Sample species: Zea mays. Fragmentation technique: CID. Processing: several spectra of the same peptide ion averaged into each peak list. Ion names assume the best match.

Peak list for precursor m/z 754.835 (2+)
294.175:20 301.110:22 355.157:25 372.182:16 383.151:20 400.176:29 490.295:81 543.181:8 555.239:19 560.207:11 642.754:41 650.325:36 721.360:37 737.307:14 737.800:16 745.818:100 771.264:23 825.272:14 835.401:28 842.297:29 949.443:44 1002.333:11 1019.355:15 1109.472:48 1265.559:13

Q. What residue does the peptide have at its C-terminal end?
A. K, that is, lysine.

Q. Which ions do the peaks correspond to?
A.
294.175 y2 +FK
490.295 y4 +PV
650.325 y5 +C[Carbamidomethyl]
721.360 y6 +A
835.401 y7 +N
949.443 y8 +N
1109.472 y9 +C[Carbamidomethyl]
555.239 y9^2
1265.559 y11 +GV
301.110 b3 +QDG
400.176 b4 +V
560.207 b5 +C[Carbamidomethyl]
1019.355 b9
383.151 b4-NH3
543.181 b5-NH3
771.264 b7-NH3
842.297 b8-NH3
1002.333 b9-NH3
372.182 a4
745.818 parent-H2O^2

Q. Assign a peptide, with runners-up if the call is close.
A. {"QDGVC[Carbamidomethyl]NNAC[Carbamidomethyl]PVFK": "high, 99%"}